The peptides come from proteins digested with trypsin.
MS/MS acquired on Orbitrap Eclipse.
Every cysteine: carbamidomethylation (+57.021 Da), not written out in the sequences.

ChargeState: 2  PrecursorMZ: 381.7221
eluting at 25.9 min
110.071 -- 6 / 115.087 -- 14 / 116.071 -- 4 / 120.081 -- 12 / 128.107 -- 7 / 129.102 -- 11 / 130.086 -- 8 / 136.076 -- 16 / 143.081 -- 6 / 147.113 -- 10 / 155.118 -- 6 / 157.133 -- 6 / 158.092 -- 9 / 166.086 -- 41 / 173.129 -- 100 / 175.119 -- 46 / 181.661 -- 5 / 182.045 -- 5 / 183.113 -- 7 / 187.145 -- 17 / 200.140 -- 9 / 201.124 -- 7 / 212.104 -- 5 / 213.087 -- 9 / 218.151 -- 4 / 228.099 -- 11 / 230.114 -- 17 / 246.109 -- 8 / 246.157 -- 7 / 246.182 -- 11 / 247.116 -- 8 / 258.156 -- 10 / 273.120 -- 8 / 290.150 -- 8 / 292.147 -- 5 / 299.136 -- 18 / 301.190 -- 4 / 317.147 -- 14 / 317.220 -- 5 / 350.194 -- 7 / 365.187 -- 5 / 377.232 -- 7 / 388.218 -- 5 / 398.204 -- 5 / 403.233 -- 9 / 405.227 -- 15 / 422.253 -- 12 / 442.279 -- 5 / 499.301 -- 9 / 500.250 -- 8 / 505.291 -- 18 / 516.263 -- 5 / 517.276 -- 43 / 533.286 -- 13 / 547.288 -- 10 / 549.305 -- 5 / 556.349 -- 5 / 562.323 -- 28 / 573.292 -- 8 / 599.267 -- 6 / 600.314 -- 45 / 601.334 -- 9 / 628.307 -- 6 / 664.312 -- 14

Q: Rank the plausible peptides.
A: SISGTAVK (prob. 95%)

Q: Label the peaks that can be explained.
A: [(147.11, "y1"), (246.18, "y2"), (317.22, "y3"), (562.32, "y6"), (201.12, "b2"), (129.10, "y1-H2O"), (130.09, "y1-NH3"), (183.11, "b2-H2O"), (173.13, "a2"), (212.10, "internal GTA-H2O"), (228.10, "internal SGT-H2O"), (230.11, "internal GTA"), (246.11, "internal SGT"), (317.15, "internal SGTA")]

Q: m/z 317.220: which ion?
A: The ion y3 accounts for m/z 317.220: the last 3 residues (AVK), charge 1+.

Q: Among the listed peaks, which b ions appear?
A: b2.

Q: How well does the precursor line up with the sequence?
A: Calc. m/z 381.7214, error +1.7 ppm.

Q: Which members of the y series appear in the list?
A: y1, y2, y3 and y6.